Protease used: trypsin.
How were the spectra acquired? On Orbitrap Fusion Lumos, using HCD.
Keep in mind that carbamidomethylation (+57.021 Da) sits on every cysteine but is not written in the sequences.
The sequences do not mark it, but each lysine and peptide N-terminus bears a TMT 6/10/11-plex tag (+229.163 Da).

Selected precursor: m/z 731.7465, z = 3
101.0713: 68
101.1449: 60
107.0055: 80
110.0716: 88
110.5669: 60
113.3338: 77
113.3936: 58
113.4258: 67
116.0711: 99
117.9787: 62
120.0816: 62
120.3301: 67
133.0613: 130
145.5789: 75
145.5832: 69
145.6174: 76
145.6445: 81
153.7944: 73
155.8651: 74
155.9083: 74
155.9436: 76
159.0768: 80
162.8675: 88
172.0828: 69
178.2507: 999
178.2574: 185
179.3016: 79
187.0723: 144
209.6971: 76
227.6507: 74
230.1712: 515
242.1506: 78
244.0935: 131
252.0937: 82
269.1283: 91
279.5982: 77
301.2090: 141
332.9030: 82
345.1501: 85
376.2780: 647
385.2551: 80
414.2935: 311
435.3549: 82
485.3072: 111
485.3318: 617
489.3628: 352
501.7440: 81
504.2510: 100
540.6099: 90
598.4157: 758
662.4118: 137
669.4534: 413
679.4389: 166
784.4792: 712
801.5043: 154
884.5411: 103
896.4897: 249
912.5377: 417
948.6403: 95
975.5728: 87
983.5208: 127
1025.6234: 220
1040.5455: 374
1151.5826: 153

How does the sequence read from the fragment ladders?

With a charge of 3+, the precursor at m/z 731.7465 amounts to 2192.218 Da as a neutral molecule.

From a start of water plus a proton (19.018), the y ions read from the C-terminal end:
y1 376.2780: +357.2602 = K(+229.16)
y2 489.3628: +113.0848 = L/I
y3 679.4389: +190.0761 = W(+3.99)
y5 896.4897: +217.0508 = a gap that may be C(+57.02) + G (this step gives no order)
y6 983.5208: +87.0311 = S
y7 1040.5455: +57.0247 = G
MH+ exceeds the last y ion by 1152.68, corresponding to a stretch that the mass alone does not identify

b ladder from the N-terminus, baseline proton = 1.007:
b1 301.2090: +300.2017 = A with the terminal +229.16
b2 414.2935: +113.0845 = L/I
b3 485.3318: +71.0383 = A
b4 598.4157: +113.0839 = L/I
b5 669.4534: +71.0377 = A
b6 784.4792: +115.0258 = D
b7 912.5377: +128.0585 = Q
b8 1025.6234: +113.0857 = L/I

Between the cleavages of b 1025.6234 and y 1040.5455, by the precursor mass: 128.06 = Q

Sequence with mass gaps: ALALADQLQGS[gap 217.0508]W(kyn)LK. I and L are not distinguished.

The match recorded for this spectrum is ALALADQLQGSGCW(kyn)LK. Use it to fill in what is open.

The gap of 217.0508 is GC(cam), calculated 217.052.
Total: 2192.203 Da calculated, 2192.218 Da from the precursor.

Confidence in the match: 0.90
Fragment matches: b4 at 598.4157, b6 at 784.4792, y1 at 376.2780, b3 at 485.3318, tag ion at 230.1712, b7 at 912.5377, b5 at 669.4534, y7 at 1040.5455, y2 at 489.3628, b2 at 414.2935, y5 at 896.4897, b8 at 1025.6234, y3 at 679.4389, y8-NH3 at 1151.5826, int AD at 187.0723, b1 at 301.2090, y3-NH3 at 662.4118, int DQ at 244.0935, y6 at 983.5208, a7 at 884.5411, int AD-CO at 159.0768, int QL at 242.1506, immonium Q at 101.0713